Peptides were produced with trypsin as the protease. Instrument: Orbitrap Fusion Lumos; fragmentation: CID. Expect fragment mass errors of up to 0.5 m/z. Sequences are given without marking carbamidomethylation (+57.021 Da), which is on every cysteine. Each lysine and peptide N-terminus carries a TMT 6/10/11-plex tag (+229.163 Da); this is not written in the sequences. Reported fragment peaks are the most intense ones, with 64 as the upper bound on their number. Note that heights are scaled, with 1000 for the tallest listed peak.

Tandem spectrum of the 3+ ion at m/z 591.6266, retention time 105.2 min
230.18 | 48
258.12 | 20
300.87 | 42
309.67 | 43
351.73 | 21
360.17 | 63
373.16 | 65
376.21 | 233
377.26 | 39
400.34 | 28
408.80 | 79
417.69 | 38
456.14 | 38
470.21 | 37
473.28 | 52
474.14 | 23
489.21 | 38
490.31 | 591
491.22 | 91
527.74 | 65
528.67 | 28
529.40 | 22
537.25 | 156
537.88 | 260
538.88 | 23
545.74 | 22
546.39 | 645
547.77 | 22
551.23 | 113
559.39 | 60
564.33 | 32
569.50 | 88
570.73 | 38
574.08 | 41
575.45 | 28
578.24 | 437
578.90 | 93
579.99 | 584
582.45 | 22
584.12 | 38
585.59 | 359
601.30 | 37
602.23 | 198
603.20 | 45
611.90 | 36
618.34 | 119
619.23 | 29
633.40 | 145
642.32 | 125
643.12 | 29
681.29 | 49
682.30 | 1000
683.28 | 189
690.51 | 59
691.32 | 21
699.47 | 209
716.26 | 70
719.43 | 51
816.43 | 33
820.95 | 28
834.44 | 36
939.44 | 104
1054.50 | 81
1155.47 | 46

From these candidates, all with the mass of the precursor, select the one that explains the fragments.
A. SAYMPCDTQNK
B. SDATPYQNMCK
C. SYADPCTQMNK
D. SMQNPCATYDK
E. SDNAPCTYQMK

Final answer: A, SAYMPCDTQNK. b and y ions matched in the spectrum: 15 for A, 3 for B, 4 for C, 3 for D and 3 for E.

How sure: near certain
Peaks accounted for: 309.67 y3 2+, 376.21 y1, 377.26 y1 M+1, 417.69 y5 2+, 470.21 b6 2+, 473.28 y2-NH3, 474.14 y2-NH3 M+1, 490.31 y2, 491.22 y2 M+1, 527.74 b7 2+, 537.25 y7-H2O 2+, 546.39 y7 2+, 551.23 b3, 569.50 b8-H2O 2+, 578.24 b8 2+, 585.59 precursor-H2O 3+, 601.30 y3-NH3, 611.90 y8 2+, 618.34 y3, 619.23 y3 M+1, 633.40 b9-H2O 2+, 642.32 b9 2+, 682.30 b4, 683.28 b4 M+1, 699.47 b10 2+, 719.43 y4, 816.43 y5-H2O, 834.44 y5, 939.44 b6, 1054.50 b7, 1155.47 b8